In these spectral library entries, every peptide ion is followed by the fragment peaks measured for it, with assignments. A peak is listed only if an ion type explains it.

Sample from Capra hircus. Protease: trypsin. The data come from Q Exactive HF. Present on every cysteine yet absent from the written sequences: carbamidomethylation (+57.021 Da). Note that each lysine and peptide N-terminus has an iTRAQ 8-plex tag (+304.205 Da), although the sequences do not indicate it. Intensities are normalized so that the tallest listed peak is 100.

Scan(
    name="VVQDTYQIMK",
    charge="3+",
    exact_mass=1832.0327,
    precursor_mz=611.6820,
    peaks=[
    (101.071,23,"imm. Q"),
    (104.053,11,"imm. M"),
    (136.076,100,"imm. Y"),
    (244.092,7,"int. QD"),
    (292.129,8,"int. YQ"),
    (305.209,18,"whole tag"),
    (376.287,8,"a1"),
    (404.277,76,"b1"),
    (451.314,42,"y1"),
    (503.345,42,"b2"),
    (582.354,40,"y2"),
    (631.404,15,"b3"),
    (695.437,13,"y3"),
    (746.431,33,"b4"),
    (829.466,20,"b5-H2O"),
    (847.477,22,"b5"),
    (982.546,6,"a6"),
    (1010.540,7,"b6"),
    (1138.601,6,"b7")
]
)
Probability correct: 99%

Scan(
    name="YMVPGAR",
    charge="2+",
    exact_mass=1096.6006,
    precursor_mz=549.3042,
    peaks=[
    (136.076,24,"imm. Y"),
    (158.093,22,"y1-NH3"),
    (175.119,87,"y1"),
    (226.118,21,"int. PGA"),
    (383.204,100,"y4-NH3"),
    (400.231,67,"y4"),
    (468.273,55,"b1"),
    (499.294,24,"y5"),
    (599.313,40,"b2"),
    (630.337,47,"y6")
]
)
Probability correct: 95%